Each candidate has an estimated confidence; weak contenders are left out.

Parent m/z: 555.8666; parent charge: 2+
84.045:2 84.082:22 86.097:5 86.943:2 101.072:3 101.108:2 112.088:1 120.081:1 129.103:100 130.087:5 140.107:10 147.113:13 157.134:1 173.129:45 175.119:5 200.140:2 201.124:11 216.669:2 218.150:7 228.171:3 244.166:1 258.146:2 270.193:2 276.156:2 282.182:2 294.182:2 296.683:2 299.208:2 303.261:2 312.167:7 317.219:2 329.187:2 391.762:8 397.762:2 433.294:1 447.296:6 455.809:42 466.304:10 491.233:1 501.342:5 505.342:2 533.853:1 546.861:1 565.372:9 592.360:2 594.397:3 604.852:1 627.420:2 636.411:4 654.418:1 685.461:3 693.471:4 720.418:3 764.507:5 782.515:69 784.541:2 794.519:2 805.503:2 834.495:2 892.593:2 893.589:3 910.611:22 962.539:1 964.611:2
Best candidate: TVKPK(+56.03)K(+56.03)VAK
Estimated confidence: 0.90
Modifications: propionylation on K5 and propionylation on K6
Explained intensity: 82%
Protein match: Histone H1.1 (H1-1, Q02539)
Protein positions: 174-182
Taxon: Homo sapiens
Neutral mass: 1109.719 Da
Residues whose order the peaks leave open: none
Assignments: 84.08 [imm K-NH3] | 101.11 [imm K] | 129.10 [y1-H2O] | 130.09 [y1-NH3] | 147.11 [y1] | 173.13 [a2] | 200.14 [y2-H2O] | 201.12 [b2] | 218.15 [y2] | 228.17 [internal-VK] | 282.18 [internal-PK(+56.03)] | 299.21 [y3-H2O] | 317.22 [y3] | 391.76 [y6²⁺] | 397.76 [b6²⁺] | 447.30 [b7²⁺] | 455.81 [y7²⁺] | 466.30 [internal-PK(+56.03)K(+56.03)] | 501.34 [y4] | 505.34 [y8²⁺] | 546.86 [parent-H2O²⁺] | 565.37 [internal-PK(+56.03)K(+56.03)V] | 594.40 [internal-KPK(+56.03)K(+56.03)] | 636.41 [internal-PK(+56.03)K(+56.03)VA] | 685.46 [y5] | 782.52 [y6] | 794.52 [b6] | 893.59 [b7] | 910.61 [y7]

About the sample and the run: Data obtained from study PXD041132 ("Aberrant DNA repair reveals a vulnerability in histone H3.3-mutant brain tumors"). Sample source (organism): Homo sapiens. Proteins were digested with trypsin. Instrument: Q Exactive HF (fragmentation by HCD).